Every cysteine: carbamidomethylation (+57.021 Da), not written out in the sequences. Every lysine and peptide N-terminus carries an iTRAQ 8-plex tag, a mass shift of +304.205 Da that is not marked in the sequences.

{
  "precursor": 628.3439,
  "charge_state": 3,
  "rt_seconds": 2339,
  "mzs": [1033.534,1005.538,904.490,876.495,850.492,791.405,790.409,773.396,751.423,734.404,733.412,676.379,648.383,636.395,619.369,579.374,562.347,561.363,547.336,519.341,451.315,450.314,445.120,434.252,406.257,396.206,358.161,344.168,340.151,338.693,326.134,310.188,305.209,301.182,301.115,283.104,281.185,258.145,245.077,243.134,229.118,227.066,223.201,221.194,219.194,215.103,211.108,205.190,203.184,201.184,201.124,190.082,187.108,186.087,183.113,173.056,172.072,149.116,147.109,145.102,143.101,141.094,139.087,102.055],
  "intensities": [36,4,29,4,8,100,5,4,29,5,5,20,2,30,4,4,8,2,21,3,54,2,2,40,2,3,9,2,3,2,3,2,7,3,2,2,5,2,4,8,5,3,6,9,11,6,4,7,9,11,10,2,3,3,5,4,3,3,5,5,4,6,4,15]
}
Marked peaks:
451.32 y1
579.37 y2
636.40 y3
751.42 y4
850.49 y5
434.25 b1
547.34 b2
676.38 b3
791.41 b4
904.49 b5
1033.53 b6
561.36 y2-18
562.35 y2-17
619.37 y3-17
310.19 y3-17^2+
733.41 y4-18
773.40 b4-18
406.26 a1
519.34 a2
648.38 a3
876.50 a5
1005.54 a6
173.06 internal-DG
186.09 internal-GQ
187.11 internal-VD-28
201.12 internal-DL-28
215.10 internal-VD
227.07 internal-ED-18
229.12 internal-DL
243.13 internal-LE
245.08 internal-ED
301.12 internal-DGQ
340.15 internal-LED-18
358.16 internal-LED
102.06 imm E
305.21 whole tag
Peptide call: ELEDLEVDGQK (0.99)
Modified residues: only the fixed ones; Formula: C67[13C]14H135N19[15N]2O29; Matched intensity: 79%; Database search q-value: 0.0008; Protein match: tRNA (cytosine(34)-C(5))-methyltransferase (Nsun2, D4A3S8); Protein positions: 126-136; Observed mass: 1882.010 Da; Order taken from the database: none

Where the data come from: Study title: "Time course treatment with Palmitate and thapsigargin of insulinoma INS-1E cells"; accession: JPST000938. The sample originates from Rattus rattus. Recorded for this sample: material: INS-1E insulinoma cells; strain: INS-1E. Digestion: trypsin. Data were collected with HCD fragmentation on LTQ Orbitrap Velos.